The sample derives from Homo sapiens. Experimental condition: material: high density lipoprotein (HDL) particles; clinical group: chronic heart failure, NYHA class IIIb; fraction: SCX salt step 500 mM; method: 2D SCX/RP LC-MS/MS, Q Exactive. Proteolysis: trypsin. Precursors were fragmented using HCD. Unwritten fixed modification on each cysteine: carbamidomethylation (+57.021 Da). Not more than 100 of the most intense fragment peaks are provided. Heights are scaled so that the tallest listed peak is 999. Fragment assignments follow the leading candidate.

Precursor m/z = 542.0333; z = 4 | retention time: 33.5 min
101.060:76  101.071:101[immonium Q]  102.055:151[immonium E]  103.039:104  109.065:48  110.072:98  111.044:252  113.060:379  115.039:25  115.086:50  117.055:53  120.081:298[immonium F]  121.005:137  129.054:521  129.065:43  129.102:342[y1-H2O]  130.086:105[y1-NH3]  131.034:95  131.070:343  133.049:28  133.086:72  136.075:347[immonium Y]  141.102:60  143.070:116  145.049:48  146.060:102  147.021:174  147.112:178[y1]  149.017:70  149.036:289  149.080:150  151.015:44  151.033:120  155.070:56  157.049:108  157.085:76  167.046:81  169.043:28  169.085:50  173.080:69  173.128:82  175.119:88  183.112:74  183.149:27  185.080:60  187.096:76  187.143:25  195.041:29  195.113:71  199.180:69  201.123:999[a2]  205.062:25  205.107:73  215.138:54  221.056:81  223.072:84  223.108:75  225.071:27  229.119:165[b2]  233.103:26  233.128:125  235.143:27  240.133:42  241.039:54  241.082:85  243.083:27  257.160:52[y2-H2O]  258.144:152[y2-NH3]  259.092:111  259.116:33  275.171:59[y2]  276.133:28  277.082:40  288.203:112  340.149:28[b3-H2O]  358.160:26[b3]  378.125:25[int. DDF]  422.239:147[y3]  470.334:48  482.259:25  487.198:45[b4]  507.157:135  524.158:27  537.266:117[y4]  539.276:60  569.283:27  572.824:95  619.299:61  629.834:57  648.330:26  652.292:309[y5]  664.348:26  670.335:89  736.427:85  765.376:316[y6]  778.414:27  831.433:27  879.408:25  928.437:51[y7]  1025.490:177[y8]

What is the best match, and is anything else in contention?
DLEEVKAKVQPYLDDFQK (confident)

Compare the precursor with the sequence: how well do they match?
The error is -0.5 ppm, given a calculated m/z of 542.0336.

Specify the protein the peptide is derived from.
Apolipoprotein A-I (APOA1, P02647), residues 113 to 130.